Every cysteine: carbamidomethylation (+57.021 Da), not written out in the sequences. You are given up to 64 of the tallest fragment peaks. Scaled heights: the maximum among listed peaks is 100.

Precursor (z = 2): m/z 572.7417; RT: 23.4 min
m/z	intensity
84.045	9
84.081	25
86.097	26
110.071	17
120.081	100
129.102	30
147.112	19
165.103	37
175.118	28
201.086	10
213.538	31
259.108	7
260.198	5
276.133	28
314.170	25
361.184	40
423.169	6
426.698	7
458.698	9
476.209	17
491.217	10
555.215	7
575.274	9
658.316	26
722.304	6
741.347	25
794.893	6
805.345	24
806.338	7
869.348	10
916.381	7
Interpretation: FQM[Oxidation]M[Oxidation]VDGER
P(correct): 0.99
Close rivals: none
Modified residues: oxidation on M3 and oxidation on M4; Backbone bonds with an ion: 6 of 8; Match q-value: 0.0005; Source protein: Uncharacterized protein (DPMN_031324, A0A9D4RH80); Location: 2419-2427; Measured neutral mass: 1143.469 Da
Peak assignments: [(84.045, "E-H2O immonium"), (120.081, "F immonium"), (175.118, "y1"), (259.108, "b2-NH3"), (276.133, "b2"), (361.184, "y3"), (423.169, "b3"), (476.209, "y4"), (575.274, "y5"), (658.316, "y6-CH4SO"), (805.345, "y7-CH4SO"), (869.348, "y7")]

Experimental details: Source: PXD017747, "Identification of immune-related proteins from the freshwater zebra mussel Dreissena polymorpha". Taxonomy: Dreissena polymorpha. Proteolysis was carried out with trypsin. Spectra were acquired on Q Exactive HF.